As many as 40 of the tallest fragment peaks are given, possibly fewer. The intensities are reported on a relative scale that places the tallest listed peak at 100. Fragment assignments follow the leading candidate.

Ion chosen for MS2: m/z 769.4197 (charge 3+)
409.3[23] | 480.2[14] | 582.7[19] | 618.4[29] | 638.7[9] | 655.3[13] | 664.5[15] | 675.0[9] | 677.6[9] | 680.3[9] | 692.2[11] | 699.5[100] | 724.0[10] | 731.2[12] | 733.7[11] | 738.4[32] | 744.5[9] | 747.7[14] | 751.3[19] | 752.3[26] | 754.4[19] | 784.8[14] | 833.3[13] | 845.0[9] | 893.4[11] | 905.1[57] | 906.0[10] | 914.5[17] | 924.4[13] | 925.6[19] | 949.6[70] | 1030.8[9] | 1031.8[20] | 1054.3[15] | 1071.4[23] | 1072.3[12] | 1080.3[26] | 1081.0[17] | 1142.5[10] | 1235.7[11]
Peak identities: 409.3: y3; 480.2: y4; 680.3: y6; 924.4: y8; 1071.4: y9; 1142.5: y10; 664.5: y12++; 699.5: y13++; 784.8: y15++; 738.4: b8; 582.7: b13++; 1235.7: b14; 618.4: b14++; 949.6: b20++; 655.3: y12-H2O++; 905.1: b19-H2O++; 1072.3: y9 iso1
Interpretation: IGIAAQALGLAQGAFDETVAYVK 0.90
Theoretical neutral mass: 2305.2318 Da; Source protein: Acyl-CoA dehydrogenase (B2M23_01180, A0AAC9W1U1); Residues: 244-266; Order taken from the database: I1-L8, G9-L10, Q12-G13, D16-E17, T18-V19, Y21-K23

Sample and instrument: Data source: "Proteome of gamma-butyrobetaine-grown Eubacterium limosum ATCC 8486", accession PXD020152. Species of origin: Eubacterium limosum. Sample details: strain: ATCC 8486; genome: CP019962.1; material: cells; treatment: gamma-butyrobetaine as growth substrate; dose: 50 mM; medium: defined anaerobic low salt medium. Protease used: trypsin. Data acquired on Orbitrap Fusion. Fragments were measured at unit resolution, so match them within 0.5 m/z.